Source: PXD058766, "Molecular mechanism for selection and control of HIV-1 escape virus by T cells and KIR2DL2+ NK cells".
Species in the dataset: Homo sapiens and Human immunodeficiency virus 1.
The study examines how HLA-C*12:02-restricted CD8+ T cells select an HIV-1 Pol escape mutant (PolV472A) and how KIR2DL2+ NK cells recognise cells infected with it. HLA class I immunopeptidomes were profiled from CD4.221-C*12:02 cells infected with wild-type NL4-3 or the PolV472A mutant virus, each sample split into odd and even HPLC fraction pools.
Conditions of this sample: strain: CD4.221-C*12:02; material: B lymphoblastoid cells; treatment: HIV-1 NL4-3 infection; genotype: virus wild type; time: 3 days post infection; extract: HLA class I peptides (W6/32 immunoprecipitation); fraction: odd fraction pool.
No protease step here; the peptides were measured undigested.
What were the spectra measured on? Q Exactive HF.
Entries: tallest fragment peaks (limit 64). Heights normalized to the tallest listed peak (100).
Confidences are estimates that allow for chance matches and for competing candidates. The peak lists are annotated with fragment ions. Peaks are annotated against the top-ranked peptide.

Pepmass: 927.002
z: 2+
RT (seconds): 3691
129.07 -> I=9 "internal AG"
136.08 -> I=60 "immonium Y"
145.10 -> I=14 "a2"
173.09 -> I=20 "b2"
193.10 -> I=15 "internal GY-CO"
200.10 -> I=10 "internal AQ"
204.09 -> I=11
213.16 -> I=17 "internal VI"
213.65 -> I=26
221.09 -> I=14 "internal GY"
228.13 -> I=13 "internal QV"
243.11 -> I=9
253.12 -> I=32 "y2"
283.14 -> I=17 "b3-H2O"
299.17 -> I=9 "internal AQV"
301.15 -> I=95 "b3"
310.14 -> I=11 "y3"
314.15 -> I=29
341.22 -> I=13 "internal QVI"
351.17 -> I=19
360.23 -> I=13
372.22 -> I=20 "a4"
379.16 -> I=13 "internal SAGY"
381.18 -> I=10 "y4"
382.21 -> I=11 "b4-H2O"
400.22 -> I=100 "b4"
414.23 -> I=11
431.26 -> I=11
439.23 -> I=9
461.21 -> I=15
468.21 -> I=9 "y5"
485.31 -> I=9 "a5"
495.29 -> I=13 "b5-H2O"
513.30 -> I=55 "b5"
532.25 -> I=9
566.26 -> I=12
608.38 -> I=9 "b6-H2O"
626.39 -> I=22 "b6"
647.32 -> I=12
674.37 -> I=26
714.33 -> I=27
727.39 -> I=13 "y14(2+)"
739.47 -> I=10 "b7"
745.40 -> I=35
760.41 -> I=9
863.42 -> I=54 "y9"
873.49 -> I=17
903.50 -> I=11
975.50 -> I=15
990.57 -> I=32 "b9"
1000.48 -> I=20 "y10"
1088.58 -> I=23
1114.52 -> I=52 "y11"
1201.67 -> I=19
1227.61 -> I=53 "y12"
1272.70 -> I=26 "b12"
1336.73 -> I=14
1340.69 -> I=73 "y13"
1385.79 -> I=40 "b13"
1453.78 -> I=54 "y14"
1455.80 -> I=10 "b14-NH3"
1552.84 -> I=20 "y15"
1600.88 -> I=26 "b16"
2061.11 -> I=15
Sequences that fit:
1. TAQVIILNHPGQISAGYA (99%)
Modified residues: none; Molecular formula: C83H133N23O25; Calculated monoisotopic mass: 1851.9843 Da; Residues whose order the peaks leave open: T1-A2, P10-Q12, Y17-A18